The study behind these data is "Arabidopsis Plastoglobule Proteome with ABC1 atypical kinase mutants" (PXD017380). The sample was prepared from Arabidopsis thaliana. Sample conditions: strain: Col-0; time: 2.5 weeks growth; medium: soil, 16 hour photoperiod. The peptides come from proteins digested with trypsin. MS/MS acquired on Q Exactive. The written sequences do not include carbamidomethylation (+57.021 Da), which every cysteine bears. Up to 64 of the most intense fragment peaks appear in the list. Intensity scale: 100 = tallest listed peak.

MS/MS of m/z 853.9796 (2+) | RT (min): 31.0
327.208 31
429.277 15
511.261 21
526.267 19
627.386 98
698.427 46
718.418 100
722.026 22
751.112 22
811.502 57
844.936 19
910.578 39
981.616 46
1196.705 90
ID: GVDPAASQAVLAPTKPGK [90%]
Modified residues: none; Molecular formula: C75H127N21O24; Mass error: +4.9 ppm; Cleavages seen: 8 of 17; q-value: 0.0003; Precursor neutral mass: 1705.945 Da
Annotation:
y15++ 718.42
y6 627.39
y12 1196.71
y8 811.50
y7 698.43
y10 981.62
y9 910.58
b6 511.26
int(PAASQA) 526.27
y4 429.28